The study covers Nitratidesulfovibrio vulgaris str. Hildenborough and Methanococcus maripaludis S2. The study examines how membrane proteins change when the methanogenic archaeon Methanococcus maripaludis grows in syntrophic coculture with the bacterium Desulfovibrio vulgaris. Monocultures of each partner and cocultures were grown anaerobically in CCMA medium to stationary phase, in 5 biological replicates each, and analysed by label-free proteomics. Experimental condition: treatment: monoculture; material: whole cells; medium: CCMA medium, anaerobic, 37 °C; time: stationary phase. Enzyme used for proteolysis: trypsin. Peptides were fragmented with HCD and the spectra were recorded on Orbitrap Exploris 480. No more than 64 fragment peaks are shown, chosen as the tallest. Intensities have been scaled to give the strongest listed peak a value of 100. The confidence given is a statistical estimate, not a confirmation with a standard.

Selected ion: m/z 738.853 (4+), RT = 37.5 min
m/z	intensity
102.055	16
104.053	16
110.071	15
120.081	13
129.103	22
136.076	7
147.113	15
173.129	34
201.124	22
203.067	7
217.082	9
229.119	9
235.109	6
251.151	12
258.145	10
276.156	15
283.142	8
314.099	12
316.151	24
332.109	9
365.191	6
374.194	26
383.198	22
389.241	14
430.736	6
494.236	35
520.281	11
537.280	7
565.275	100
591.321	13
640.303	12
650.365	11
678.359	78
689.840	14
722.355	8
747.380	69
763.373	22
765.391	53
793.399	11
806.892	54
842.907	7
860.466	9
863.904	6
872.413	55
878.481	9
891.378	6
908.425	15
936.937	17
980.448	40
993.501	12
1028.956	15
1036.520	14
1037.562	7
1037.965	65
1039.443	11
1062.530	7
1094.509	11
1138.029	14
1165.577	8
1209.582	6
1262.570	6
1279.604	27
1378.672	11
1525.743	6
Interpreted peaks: y1 +K 147.113, y2 +E 276.156, y3 +L 389.241, y4 +M 520.281, y5 +A 591.321, y6 +M 722.355, y7 +A 793.399, y8 +D 908.425, y9 +K 1036.520, y11 +NE 1279.604, y11^2 640.303, y12 +V 1378.672, y12^2 689.840, y13 +F 1525.743, y13^2 763.373, y14^2 +S 806.892, y15^2 +M 872.413, y16^2 +E 936.937, y17^2 +S 980.448, y18^2 +D 1037.965, y19^2 +I 1094.509, y20^2 +S 1138.029, b2 +HL 251.151, b3 +N 365.191, b4 +E 494.236, b5 +A 565.275, b5^2 283.142, b6 +I 678.359, b7 +S 765.391, b7^2 383.198, b8 +I 878.481, b9 +D 993.501, b11 +SE 1209.582, y1-H2O 129.103, y2-H2O 258.145, y11-NH3 1262.570, y15-NH3^2 863.904, y18-H2O^2 1028.956, b7-H2O 747.380, b7-H2O^2 374.194, b8-H2O 860.466, b8-H2O^2 430.736, b10-H2O 1062.530, a5 537.280, a6 650.365, internal IS-CO 173.129, internal IS 201.124, internal DS 203.067, internal SE 217.082, internal ID 229.119, internal SF 235.109, internal DSE-H2O 314.099, internal SID 316.151, internal DSE 332.109, Imm-E 102.055, Imm-M 104.053, Imm-H 110.071, Imm-F 120.081
Likeliest peptide: HLNEAISIDSEMSFVNEKDAMAMLEK
How sure: 99%
Mods: none
Chemical formula: C125H202N32O44S3
Share of listed intensity explained: 96%
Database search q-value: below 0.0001
From protein: Aspartate--tRNA(Asp/Asn) ligase (aspS, Q6LWU0)
Species: Methanococcus maripaludis
Neutral mass: 2951.383 Da